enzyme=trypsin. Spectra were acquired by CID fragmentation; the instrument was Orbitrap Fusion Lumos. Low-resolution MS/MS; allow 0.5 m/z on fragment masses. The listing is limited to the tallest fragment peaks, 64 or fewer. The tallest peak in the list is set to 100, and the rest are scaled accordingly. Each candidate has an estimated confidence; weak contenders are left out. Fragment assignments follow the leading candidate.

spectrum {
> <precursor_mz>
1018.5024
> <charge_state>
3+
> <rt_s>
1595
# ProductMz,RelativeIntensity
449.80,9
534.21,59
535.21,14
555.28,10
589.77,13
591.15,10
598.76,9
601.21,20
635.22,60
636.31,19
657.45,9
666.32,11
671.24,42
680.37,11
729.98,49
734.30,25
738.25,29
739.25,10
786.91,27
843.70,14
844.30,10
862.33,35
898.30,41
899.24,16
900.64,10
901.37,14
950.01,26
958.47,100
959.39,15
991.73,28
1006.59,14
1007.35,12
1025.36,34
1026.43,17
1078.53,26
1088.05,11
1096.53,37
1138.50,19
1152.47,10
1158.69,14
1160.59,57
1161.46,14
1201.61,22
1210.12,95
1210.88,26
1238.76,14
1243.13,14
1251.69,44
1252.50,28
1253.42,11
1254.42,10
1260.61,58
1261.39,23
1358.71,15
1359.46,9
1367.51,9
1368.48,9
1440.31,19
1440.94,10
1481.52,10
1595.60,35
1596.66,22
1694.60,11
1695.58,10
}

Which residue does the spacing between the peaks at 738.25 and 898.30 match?
A residue mass of 160.03, that of cysteine (C) with carbamidomethylation, matches the observed gap of 160.05.

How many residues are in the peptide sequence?
Peptide length = 24 residues.

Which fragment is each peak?
958.47 b15(2+), 1210.12 b19(2+), 635.22 y5, 534.21 y4, 1260.61 b20(2+), 1160.59 b18(2+), 729.98 b11(2+), 1251.69 b20-H2O(2+), 898.30 b6, 1096.53 b17(2+), 1595.60 y13, 862.33 y7, 1025.36 y8, 738.25 b5, 786.91 b12(2+), 1078.53 y18(2+), 734.30 y6, 1596.66 y13 isotope, 601.21 b4, 1440.31 b23(2+), 1138.50 y9, 636.31 y5 isotope, 1026.43 y8 isotope, 899.24 b6 isotope, 1358.71 b22(2+), 1158.69 y19(2+), 535.21 y4 isotope, 843.70 b13(2+), 901.37 b14(2+), 680.37 b10(2+), 1694.60 y14, 739.25 b5 isotope, 1481.52 y12, 555.28 b8(2+), 1695.58 y14 isotope, 1368.48 y11 isotope, 449.80 b6(2+), 1367.51 y11, 598.76 b9(2+)

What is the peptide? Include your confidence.
[TMT6plex]-QATAHC[Carbamidomethyl]PNSYVNNNDIYQVTPVYR, near certain, 99%

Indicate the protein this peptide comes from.
Tubulointerstitial nephritis antigen-like (TINAGL1, Q9GZM7), residues 322 to 345.